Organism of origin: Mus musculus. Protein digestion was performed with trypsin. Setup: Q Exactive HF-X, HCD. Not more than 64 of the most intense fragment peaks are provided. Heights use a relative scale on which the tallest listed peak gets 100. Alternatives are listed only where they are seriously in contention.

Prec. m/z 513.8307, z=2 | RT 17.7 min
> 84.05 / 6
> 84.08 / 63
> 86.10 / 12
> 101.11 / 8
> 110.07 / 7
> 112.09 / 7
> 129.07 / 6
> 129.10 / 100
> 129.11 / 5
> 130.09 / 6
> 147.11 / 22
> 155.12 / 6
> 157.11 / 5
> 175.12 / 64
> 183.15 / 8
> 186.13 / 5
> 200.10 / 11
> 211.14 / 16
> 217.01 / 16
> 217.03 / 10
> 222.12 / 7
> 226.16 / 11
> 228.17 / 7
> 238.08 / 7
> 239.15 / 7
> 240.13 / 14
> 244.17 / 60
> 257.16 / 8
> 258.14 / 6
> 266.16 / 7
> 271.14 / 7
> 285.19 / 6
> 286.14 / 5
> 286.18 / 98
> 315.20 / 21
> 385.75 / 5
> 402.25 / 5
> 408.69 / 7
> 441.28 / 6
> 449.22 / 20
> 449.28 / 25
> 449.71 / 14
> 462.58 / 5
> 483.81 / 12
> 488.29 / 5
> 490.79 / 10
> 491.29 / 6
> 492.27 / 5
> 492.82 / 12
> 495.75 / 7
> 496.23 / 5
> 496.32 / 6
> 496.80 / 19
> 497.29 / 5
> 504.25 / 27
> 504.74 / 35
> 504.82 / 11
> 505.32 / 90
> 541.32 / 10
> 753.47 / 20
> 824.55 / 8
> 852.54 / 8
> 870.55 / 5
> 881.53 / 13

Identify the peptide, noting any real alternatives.
- KQLVRQVR (85%)

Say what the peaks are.
175.12 -> y1 | 402.25 -> y3 | 385.75 -> y6(2+) | 257.16 -> b2 | 753.47 -> b6 | 852.54 -> b7 | 157.11 -> y1-18 | 541.32 -> y4-17 | 881.53 -> y7-17 | 239.15 -> b2-18 | 240.13 -> b2-17 | 226.16 -> b4-18(2+) | 101.11 -> a1 | 824.55 -> a7 | 504.82 -> precursor-18(2+) | 505.32 -> precursor-17(2+) | 84.05 -> Q-17 immonium | 84.08 -> K-17 immonium | 86.10 -> L/I immonium | 112.09 -> R-17 immonium | 129.11 -> R immonium